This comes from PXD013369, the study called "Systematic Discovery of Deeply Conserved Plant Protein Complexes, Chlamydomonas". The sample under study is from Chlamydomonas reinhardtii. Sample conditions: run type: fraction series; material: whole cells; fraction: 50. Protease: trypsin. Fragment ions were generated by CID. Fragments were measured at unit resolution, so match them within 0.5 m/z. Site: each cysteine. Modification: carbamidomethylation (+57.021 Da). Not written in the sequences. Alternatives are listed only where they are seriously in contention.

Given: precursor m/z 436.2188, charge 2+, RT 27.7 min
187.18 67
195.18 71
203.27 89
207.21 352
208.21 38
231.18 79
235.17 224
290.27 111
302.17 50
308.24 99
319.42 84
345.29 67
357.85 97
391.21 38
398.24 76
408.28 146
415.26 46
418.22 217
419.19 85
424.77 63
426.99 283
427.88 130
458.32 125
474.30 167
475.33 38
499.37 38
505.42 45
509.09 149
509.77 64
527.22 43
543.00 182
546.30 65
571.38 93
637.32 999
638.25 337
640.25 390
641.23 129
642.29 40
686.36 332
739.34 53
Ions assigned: y5 = 637.32 | a2 = 207.21 | y5 M+1 = 638.25 | b2 = 235.17 | y4 = 474.30 | y5++ = 319.42 | b3 = 398.24 | y3 = 345.29 | b4 = 527.22 | y4 M+1 = 475.33
Putative peptide: SFYEVAR (90%)
Modifications: none | Molecular formula: C40H58N10O12 | Theoretical neutral mass: 870.4236 Da | Precursor mass error: -0.6 ppm | Share of listed intensity explained: 41% | Bond coverage: 3 of 6 | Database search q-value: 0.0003 | Protein: Uncharacterized protein (CHLRE_13g603500v5, A0A2K3D193) | Observed mass: 870.423 Da